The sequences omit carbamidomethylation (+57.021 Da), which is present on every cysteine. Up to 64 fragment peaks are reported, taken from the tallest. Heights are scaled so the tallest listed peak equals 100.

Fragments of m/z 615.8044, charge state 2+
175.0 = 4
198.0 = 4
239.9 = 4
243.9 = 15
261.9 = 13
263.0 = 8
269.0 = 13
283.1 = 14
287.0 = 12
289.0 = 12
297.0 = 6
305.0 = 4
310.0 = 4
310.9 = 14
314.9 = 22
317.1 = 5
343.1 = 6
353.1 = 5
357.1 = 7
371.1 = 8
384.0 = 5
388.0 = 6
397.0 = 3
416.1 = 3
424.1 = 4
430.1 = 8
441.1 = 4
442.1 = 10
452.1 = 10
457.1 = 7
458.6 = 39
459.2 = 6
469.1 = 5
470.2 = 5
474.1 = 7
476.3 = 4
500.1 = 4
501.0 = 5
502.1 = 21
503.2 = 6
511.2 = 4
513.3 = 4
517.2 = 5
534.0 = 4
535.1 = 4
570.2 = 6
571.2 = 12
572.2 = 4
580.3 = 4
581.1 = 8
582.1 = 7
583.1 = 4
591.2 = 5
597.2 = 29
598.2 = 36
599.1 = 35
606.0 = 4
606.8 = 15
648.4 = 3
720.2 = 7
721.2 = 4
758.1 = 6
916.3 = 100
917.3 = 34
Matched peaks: 175.0 -> y1, 261.9 -> y2, 591.2 -> y5, 720.2 -> y6, 916.3 -> y8, 458.6 -> y8²⁺, 243.9 -> b3, 314.9 -> b4, 511.2 -> b6, 357.1 -> y3-H2O, 571.2 -> y11-H2O²⁺, 297.0 -> b4-H2O, 287.0 -> a4, 384.0 -> a5, 606.8 -> parent-H2O²⁺, 917.3 -> y8 iso1
Peptide call: ADGAPVEDTLSR, confident
Elemental formula: C50H83N15O21
Precursor mass error: +4.4 ppm
Source protein: DNA replication and repair protein RecF (recF, P0A7H2)
Location: 260-271
Organism: Escherichia coli
Measured neutral mass: 1229.594 Da

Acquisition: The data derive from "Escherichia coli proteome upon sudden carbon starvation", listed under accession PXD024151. The sample originates from Escherichia coli. Sample details: material: cells. Digestion: trypsin. Fragmentation: CID; instrument: LTQ Orbitrap Elite. Fragments were measured at unit resolution, so match them within 0.5 m/z.